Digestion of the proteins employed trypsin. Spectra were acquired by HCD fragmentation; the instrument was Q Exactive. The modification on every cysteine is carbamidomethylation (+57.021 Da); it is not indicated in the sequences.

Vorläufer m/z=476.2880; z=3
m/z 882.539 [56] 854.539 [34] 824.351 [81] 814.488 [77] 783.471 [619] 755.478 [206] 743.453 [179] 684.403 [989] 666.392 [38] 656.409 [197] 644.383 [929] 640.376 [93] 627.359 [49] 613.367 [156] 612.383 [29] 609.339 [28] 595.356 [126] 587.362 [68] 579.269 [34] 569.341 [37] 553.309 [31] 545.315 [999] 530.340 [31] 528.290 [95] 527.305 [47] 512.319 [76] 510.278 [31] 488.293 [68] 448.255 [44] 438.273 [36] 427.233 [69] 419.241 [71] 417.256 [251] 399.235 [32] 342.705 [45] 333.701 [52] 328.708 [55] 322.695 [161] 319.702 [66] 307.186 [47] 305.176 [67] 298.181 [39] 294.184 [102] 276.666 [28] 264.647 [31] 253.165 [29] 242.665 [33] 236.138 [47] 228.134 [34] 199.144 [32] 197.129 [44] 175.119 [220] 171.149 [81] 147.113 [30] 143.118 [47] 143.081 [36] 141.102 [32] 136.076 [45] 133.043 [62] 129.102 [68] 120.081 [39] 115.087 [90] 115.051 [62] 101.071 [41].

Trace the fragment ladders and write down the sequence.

The precursor m/z of 476.2880 at charge 3+ translates to a neutral mass of 1425.842 Da.

y series, read from the C-terminus, beginning at water plus a proton (19.018):
y1 175.119: +156.101 = R
y? 417.256: +242.137 = maybe E + L/I, or K + N; order not shown
y? 545.315: +128.059 = Q
y? 644.383: +99.068 = V
y? 743.453: +99.070 = V
y? 814.488: +71.035 = A
From the final y ion to the full peptide (MH+): 612.36 = residues left unassigned

Take a proton (1.007) as the start and read the b series from the N-terminus:
b? 399.235: +398.228 = residues left unassigned
b? 512.319: +113.084 = L/I
b? 613.367: +101.048 = T
b? 684.403: +71.036 = A
b? 783.471: +99.068 = V
b? 882.539: +99.068 = V
From the final b ion to the whole peptide (MH+ minus water): 526.30 = residues left unassigned

Combined: <gap 398.228>LTAVVQ<gap 242.137>R. These steps give only the mass of each gap. Mass does not tell L from I, so L stands for either.

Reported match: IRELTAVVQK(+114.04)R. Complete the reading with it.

- IRE: calculated 398.228, observed 398.228
- K(+114.04): calculated 242.138, observed 242.137
Whole peptide: calculated 1425.842 Da, measured 1425.842.

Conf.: 99%
Annotation: {"y3": 545.315, "b6": 684.403, "y4": 644.383, "b7": 783.471, "y2": 417.256, "y1": 175.119, "a7": 755.478, "a6": 656.409, "y5": 743.453, "y4(2+)": 322.695, "b5": 613.367, "b5-H2O": 595.356, "y3-NH3": 528.290, "internal VV-CO": 171.149, "y6": 814.488, "b4": 512.319, "b8": 882.539, "b6-H2O(2+)": 333.701, "y4-NH3": 627.359, "y3-H2O": 527.305, "b5(2+)": 307.186, "b6(2+)": 342.705, "imm Q": 101.071, "b5-H2O(2+)": 298.181, "b6-H2O": 666.392, "internal VVQK(+114.04)": 569.341, "a8": 854.539, "internal VQ": 228.134, "b3": 399.235, "internal VV": 199.144, "y3-NH3(2+)": 264.647, "b2-NH3": 253.165}